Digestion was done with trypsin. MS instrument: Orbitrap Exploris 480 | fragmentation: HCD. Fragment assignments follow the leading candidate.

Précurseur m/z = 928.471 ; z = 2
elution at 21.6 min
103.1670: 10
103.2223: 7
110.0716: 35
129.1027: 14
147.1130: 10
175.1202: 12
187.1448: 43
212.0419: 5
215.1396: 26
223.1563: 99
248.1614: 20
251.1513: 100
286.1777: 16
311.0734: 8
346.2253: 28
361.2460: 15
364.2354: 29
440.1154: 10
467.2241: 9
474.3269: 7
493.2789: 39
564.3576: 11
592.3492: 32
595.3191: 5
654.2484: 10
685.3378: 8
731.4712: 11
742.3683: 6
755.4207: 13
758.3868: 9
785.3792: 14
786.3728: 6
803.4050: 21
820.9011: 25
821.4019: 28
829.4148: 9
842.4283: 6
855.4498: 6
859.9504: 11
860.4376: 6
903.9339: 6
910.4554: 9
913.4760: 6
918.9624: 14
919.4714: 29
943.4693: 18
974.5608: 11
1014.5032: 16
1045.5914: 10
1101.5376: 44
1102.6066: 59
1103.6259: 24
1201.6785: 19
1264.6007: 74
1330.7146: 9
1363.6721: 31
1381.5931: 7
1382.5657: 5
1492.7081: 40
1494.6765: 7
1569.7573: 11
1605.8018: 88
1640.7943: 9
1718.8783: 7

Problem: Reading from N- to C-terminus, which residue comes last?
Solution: That is arginine (R).

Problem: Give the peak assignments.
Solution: 175.12 is y1 +R, 467.22 is y3 +YE, 595.32 is y4 +K, 758.39 is y5 +Y, 829.41 is y6 +A, 943.47 is y7 +N, 1014.50 is y8 +A, 1101.54 is y9 +S, 1264.60 is y10 +Y, 1363.67 is y11 +V, 1492.71 is y12 +E, 1605.80 is y13 +I, 803.41 is y13 2+, 1718.88 is y14 +I, 859.95 is y14 2+, 251.15 is b2 +HI, 364.24 is b3 +I, 493.28 is b4 +E, 592.35 is b5 +V, 755.42 is b6 +Y, 913.48 is b8 +SA, 346.23 is b3-H2O, 223.16 is a2, 919.47 is p-H2O 2+, 110.07 is immonium H

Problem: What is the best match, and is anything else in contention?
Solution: HIIEVYSANAYKYER (prob. 0.99)